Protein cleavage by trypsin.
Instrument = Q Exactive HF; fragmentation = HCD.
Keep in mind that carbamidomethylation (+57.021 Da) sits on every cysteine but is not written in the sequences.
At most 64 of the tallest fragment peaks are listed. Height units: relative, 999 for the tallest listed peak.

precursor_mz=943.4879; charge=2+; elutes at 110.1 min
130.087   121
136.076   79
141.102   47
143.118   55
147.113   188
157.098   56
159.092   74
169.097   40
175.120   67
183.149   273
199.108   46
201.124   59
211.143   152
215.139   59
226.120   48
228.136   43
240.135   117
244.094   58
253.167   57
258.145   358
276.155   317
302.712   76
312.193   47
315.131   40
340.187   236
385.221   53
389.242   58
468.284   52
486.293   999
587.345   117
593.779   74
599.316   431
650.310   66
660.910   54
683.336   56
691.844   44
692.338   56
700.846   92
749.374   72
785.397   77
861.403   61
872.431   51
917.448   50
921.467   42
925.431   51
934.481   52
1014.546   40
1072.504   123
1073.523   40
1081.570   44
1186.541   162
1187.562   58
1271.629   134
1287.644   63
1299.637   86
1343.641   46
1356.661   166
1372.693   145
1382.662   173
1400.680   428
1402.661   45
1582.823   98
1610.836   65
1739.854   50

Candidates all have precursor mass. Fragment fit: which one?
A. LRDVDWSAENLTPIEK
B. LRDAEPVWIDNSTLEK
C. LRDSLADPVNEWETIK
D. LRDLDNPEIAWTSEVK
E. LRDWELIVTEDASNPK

Option: A; peptide: LRDVDWSAENLTPIEK.

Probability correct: 99%
Annotated peaks: y1 147.113; y2 276.155; y3 389.242; y4 486.293; y5 587.345; y9 1014.546; y11 1287.644; b3 385.221; b5 599.316; b6 785.397; b7 872.431; b9 1072.504; b10 1186.541; b10++ 593.779; b11 1299.637; b11++ 650.310; b12 1400.680; b12++ 700.846; b13++ 749.374; b14 1610.836; b15 1739.854; y1-NH3 130.087; y2-H2O 258.145; y4-H2O 468.284; b2-NH3 253.167; b12-H2O 1382.662; b12-H2O++ 691.844; b12-NH3++ 692.338; a12 1372.693; a14 1582.823; parent-H2O++ 934.481; internal-PI-CO 183.149; internal-TP 199.108; internal-PI 211.143; internal-LT 215.139; internal-NL 228.136; internal-EN 244.094; internal-LTP 312.193; internal-AEN 315.131; internal-PIE 340.187; immonium W 159.092